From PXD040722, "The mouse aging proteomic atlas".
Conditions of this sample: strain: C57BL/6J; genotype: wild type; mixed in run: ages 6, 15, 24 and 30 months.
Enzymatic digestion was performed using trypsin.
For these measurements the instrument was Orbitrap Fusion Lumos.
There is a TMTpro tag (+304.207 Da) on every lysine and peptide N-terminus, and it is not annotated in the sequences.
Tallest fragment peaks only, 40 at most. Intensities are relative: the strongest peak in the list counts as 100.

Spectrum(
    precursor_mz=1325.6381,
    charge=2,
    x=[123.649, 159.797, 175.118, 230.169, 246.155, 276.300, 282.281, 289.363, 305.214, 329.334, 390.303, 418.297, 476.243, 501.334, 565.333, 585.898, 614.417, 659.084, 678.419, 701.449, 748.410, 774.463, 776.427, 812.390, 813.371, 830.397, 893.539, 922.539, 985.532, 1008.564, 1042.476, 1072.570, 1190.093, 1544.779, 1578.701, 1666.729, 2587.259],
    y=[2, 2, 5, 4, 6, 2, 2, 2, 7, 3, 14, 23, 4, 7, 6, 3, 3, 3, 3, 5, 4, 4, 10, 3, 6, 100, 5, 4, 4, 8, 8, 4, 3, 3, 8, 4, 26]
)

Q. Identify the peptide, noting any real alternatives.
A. IM(+15.99)LSGYSPFYEPDPQETEAR
Conf.: high, 99%
Close rivals: none found

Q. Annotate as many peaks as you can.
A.
175.12 y1
246.16 y2
305.21 tag ion
390.30 a1
418.30 b1
476.24 y4
501.33 b2-CH4SO
565.33 b2
614.42 b3-CH4SO
678.42 b3
701.45 b4-CH4SO
812.39 y7-H2O
813.37 y7-NH3
830.40 y7
985.53 b6
1008.56 b7-CH4SO
1042.48 y9
1072.57 b7
1578.70 y13

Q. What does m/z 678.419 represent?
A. Assignment for m/z 678.419: b3, i.e. the first 3 residues (IML), charge 1+.

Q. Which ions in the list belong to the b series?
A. b1, b2, b3, b6 and b7.